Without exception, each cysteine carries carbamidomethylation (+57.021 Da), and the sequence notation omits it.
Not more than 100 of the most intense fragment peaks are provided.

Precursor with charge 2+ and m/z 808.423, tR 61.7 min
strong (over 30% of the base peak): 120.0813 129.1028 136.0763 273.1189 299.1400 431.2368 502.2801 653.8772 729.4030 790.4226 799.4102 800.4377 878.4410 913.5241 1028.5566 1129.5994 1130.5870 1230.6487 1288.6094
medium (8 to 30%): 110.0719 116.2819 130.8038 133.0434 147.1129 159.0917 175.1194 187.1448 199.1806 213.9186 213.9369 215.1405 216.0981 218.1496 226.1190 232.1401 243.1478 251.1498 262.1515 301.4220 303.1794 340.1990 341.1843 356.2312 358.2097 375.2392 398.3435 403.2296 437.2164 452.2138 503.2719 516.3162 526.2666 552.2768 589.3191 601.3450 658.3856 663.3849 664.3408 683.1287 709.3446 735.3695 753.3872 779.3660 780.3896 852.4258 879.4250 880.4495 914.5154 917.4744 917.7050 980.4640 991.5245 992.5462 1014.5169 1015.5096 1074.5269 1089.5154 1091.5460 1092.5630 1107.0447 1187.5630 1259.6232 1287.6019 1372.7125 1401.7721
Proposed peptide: TNGLTTDLAQVAGAAGR (99%)
Elemental formula: C66H114N22O25 | Theoretical neutral mass: 1614.8325 Da | Explained intensity: 35% | Backbone bonds with an ion: 14 of 16 | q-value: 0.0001 | Protein's organism: Danio rerio | Observed mass: 1614.831 Da | Order not fixed by the main ion series: T1-N2, G13-A14
Explained peaks: y13 at 1230.65; y12 at 1129.60; y9 at 800.44; b3 at 273.12; y6 at 502.28; y11 at 1028.56; y8 at 729.40; y10 at 913.52; prec-H2O++ at 799.41; y5 at 431.24; b2 at 216.10; y1 at 175.12; y7 at 601.35; b10 at 1015.51; y2 at 232.14; y3 at 303.18

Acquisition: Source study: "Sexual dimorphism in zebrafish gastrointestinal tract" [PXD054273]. The analysed material came from Danio rerio. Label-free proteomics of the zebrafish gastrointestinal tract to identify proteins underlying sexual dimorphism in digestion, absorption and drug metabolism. The proteins had been digested by trypsin. Instrument: Q Exactive HF, HCD.